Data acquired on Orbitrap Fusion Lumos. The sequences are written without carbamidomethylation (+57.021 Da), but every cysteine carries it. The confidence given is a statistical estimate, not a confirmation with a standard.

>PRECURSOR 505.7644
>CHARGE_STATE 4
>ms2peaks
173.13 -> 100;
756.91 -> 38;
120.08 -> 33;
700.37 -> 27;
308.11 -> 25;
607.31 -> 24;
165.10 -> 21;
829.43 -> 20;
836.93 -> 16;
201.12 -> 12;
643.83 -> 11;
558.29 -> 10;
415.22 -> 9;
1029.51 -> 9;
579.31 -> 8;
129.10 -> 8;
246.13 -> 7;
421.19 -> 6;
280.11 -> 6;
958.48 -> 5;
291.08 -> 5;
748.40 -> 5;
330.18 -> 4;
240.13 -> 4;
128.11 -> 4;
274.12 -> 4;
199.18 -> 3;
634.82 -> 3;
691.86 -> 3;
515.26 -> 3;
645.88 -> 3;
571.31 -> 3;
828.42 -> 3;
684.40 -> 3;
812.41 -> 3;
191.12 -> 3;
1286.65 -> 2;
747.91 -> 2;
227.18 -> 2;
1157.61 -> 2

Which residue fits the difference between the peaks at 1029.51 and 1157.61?
For a gap of 128.10, the match is lysine (K), with residue mass 128.09.

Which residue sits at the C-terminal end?
K (lysine).

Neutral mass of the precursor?
By the relation M = (m/z − 1.00728) × 4, M is 2019.028 Da.

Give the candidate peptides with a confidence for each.
1) SIFCIIEKAEPERWNK [99%]

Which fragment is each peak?
- F immonium, 120.08
- y1-H2O, 129.10
- a2, 173.13
- internal II-CO, 199.18
- b2, 201.12
- internal II, 227.18
- internal CI-CO, 246.13
- internal CI, 274.12
- internal FC-CO, 280.11
- internal FC, 308.11
- b3-H2O, 330.18
- y6^2, 415.22
- internal IFC, 421.19
- y8^2, 515.26
- y13^3, 558.29
- y9^2, 579.31
- y14^3, 607.31
- y10-H2O^2, 634.82
- y10^2, 643.83
- y11-NH3^2, 691.86
- y11^2, 700.37
- y12-H2O^2, 747.91
- y12-NH3^2, 748.40
- y12^2, 756.91
- y6-NH3, 812.41
- y13-NH3^2, 828.42
- y6, 829.43
- y13^2, 836.93
- y7, 958.48
- y8, 1029.51
- y9, 1157.61
- y10, 1286.65

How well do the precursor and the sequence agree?
The calculated m/z comes out at 505.7635, for an error of +1.8 ppm.

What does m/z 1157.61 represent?
The peak at m/z 1157.61 is the ion y9, which here means the last 9 residues (KAEPERWNK), charge 1+.

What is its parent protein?
Co-chaperone protein p23-1 (P23-1, Q8L7U4), residues 74 to 89.